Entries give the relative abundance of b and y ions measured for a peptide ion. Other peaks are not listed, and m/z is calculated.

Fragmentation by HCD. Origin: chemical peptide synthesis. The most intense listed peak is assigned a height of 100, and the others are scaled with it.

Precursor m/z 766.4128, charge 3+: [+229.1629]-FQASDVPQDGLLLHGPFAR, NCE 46
'175.119','14' = y1
'246.156','3' = y2
'274.153','2' = y5++
'342.682','5' = y6++
'377.239','22' = b1
'399.224','2' = y7++
'490.277','10' = y4
'505.297','29' = b2
'547.299','28' = y5
'576.334','14' = b3
'663.366','10' = b4
'684.358','17' = y6
'778.393','100' = b5
'797.442','8' = y7
'877.462','16' = b6
'910.526','5' = y8
'1080.631','5' = y10
'1195.658','2' = y11
'1274.621','1' = b10

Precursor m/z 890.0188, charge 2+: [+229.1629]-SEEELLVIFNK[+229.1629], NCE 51
'317.202','39' = b1
'376.276','15' = y1
'446.245','50' = b2
'490.319','8' = y2
'575.287','63' = b3
'637.387','5' = y3
'704.330','100' = b4
'750.471','1' = y4
'817.414','30' = b5
'930.498','6' = b6

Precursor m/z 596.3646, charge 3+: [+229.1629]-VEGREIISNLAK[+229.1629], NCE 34
'280.702','1' = y3++
'329.239','21' = b1
'336.206','23' = b4++
'376.276','59' = y1
'400.727','30' = b5++
'447.313','100' = y2
'457.269','20' = b6++
'458.281','33' = b2
'513.811','21' = b7++
'515.303','4' = b3
'557.327','17' = b8++
'560.397','33' = y3
'614.348','56' = b9++
'665.406','44' = y10++
'670.890','21' = b10++
'671.404','20' = b4
'674.440','20' = y4
'706.409','16' = b11++
'729.927','17' = y11++
'761.472','37' = y5
'874.556','7' = y6
'987.640','4' = y7
'1026.615','3' = b7
'1116.683','4' = y8
'1227.689','3' = b9
'1411.811','1' = b11

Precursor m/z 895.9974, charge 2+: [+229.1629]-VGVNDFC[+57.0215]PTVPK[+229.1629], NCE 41
'329.239','31' = b1
'376.276','23' = y1
'386.260','40' = b2
'473.328','100' = y2
'485.328','18' = b3
'572.397','5' = y3
'599.371','12' = b4
'673.445','1' = y4
'714.398','54' = b5
'770.497','5' = y5
'861.467','11' = b6
'1021.497','8' = b7
'1192.623','1' = y8
'1219.598','2' = b9

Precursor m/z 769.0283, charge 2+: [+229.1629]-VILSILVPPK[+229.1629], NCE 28
'329.239','9' = b1
'376.276','10' = y1
'442.323','10' = b2
'473.328','4' = y2
'555.407','11' = b3
'570.381','100' = y3
'642.439','9' = b4
'669.450','17' = y4
'755.523','16' = b5
'782.534','11' = y5
'868.607','29' = b6
'895.618','3' = y6
'967.675','58' = b7
'982.650','6' = y7
'1095.734','3' = y8
'1208.818','3' = y9

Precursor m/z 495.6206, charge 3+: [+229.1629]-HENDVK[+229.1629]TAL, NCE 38
'132.102','7' = y1
'184.118','3' = b1++
'203.139','5' = y2
'248.639','9' = b2++
'305.661','30' = b3++
'363.174','100' = b4++
'367.229','23' = b1
'412.709','5' = b5++
'495.295','31' = y7++
'496.272','15' = b2
'591.338','23' = b6++
'610.315','6' = b3
'641.861','4' = b7++
'661.445','21' = y4
'725.342','33' = b4
'875.540','4' = y6

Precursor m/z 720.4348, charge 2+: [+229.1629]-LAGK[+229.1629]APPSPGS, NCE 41
'163.071','1' = y2
'260.124','53' = y3
'343.254','33' = b1
'347.156','7' = y4
'414.291','31' = b2
'444.209','12' = y5
'450.308','92' = b5++
'471.313','13' = b3
'498.834','24' = b6++
'541.262','100' = y6
'547.360','2' = b7++
'590.876','20' = b8++
'612.299','3' = y7
'667.913','3' = b10++
'828.571','48' = b4
'899.608','27' = b5
'996.661','4' = b6
'1097.615','4' = y10
'1180.745','3' = b8

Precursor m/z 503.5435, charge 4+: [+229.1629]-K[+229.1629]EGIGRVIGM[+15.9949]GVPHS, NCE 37
'106.050','3' = y1
'243.109','14' = y2
'294.218','3' = b1++
'322.147','16' = y6++
'340.162','25' = y3
'358.739','7' = b2++
'367.238','9' = b6+++
'387.250','3' = b3++
'437.955','3' = b8+++
'443.792','7' = b4++
'456.962','41' = b9+++
'472.302','3' = b5++
'496.251','3' = y5
'505.974','30' = b10+++
'524.981','100' = b11+++
'558.004','42' = b12+++
'587.428','1' = b1
'590.355','1' = b13+++
'684.940','3' = b9++
'758.458','3' = b10++
'786.968','12' = b11++

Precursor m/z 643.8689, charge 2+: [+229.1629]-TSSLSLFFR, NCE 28
'175.119','100' = y1
'322.187','10' = y2
'331.218','49' = b1
'418.250','17' = b2
'505.282','11' = b3
'582.340','10' = y4
'618.366','15' = b4
'669.372','14' = y5
'705.398','34' = b5
'818.482','61' = b6
'869.488','14' = y7
'956.520','34' = y8
'965.551','54' = b7
'1112.619','25' = b8

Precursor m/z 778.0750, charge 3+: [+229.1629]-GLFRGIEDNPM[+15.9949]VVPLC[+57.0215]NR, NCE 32
'175.119','6' = y1
'330.168','6' = y5++
'352.226','3' = b4++
'501.800','9' = b7++
'551.281','9' = y9++
'559.314','100' = b8++
'616.335','18' = b9++
'659.329','27' = y5
'664.862','6' = b10++
'738.379','12' = b11++
'758.398','9' = y6
'787.914','9' = b12++
'837.448','9' = b13++
'857.466','6' = y7
'1215.597','6' = y10

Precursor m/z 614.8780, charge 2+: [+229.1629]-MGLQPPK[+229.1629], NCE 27
'361.211','18' = b1
'376.276','21' = y1
'418.232','6' = b2
'473.328','11' = y2
'531.316','28' = b3
'570.381','100' = y3
'659.375','90' = b4
'698.440','10' = y4
'756.428','2' = b5
'811.524','2' = y5
'868.545','10' = y6

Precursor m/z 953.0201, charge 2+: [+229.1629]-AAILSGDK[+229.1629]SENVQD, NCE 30
'262.103','9' = y2
'301.207','40' = b1
'361.172','2' = y3
'372.244','58' = b2
'475.215','1' = y4
'485.328','73' = b3
'598.413','43' = b4
'607.879','17' = b8++
'651.395','11' = b9++
'685.445','18' = b5
'715.916','42' = b10++
'742.466','4' = b6
'772.938','86' = b11++
'822.472','95' = b12++
'857.493','48' = b7
'886.501','100' = b13++
'1048.547','33' = y7
'1163.574','3' = y8
'1214.751','3' = b8
'1220.596','11' = y9
'1301.783','1' = b9
'1307.628','18' = y10
'1420.712','13' = y11
'1430.826','2' = b10
'1533.796','5' = y12
'1544.868','2' = b11
'1604.833','4' = y13

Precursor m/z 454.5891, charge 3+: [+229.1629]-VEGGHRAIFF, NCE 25
'166.086','41' = y1
'313.155','16' = y2
'395.722','2' = y6++
'433.246','7' = b6++
'452.743','2' = y8++
'458.281','4' = b2
'468.764','19' = b7++
'525.306','100' = b8++
'572.324','2' = b4
'598.841','94' = b9++
'653.377','2' = y5